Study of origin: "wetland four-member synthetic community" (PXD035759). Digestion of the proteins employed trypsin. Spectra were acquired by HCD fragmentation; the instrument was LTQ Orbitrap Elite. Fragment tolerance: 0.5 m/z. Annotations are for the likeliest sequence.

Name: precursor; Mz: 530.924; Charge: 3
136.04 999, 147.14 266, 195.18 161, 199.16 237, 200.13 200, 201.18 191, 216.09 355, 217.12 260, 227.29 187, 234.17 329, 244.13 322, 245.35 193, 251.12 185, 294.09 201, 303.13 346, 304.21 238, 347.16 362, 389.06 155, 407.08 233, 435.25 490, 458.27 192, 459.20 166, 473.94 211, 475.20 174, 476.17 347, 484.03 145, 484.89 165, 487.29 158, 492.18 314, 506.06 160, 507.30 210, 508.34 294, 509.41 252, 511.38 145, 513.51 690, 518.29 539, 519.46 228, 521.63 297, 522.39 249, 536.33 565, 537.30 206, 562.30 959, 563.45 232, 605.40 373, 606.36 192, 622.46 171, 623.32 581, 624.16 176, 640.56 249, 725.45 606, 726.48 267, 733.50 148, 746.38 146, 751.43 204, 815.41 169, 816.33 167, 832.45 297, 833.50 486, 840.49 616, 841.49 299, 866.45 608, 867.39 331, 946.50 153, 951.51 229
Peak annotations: [(147.14, "y1 +K"), (234.17, "y2 +S"), (347.16, "y3 +L"), (475.20, "y4 +Q"), (562.30, "y5 +S"), (725.45, "y6 +Y"), (840.49, "y7 +D"), (484.89, "y8^2 +Q"), (435.25, "b3 +RFM"), (536.33, "b4 +T"), (623.32, "b5 +S"), (751.43, "b6 +Q"), (866.45, "b7 +D"), (458.27, "y4-NH3"), (951.51, "y8-NH3"), (518.29, "b4-H2O"), (508.34, "a4"), (136.04, "Y immonium"), (519.46, "b4-H2O 13C"), (537.30, "b4 13C"), (563.45, "y5 13C"), (624.16, "b5 13C"), (726.48, "y6 13C"), (841.49, "y7 13C"), (867.39, "b7 13C")]
Candidates: {"RFMTSQDYSQLSK": "near certain"}
Molecular formula: C68H107N19O23S
Theoretical neutral mass: 1589.7508 Da
Matched intensity: 51%
Cleavages seen: 10 of 12
Protein: Large ribosomal subunit protein uL2 (rplB, B8I7Y2)
Residues: 14-26
Species: Ruminiclostridium cellulolyticum
Observed mass: 1589.750 Da
Residues whose order the peaks leave open: R1-M3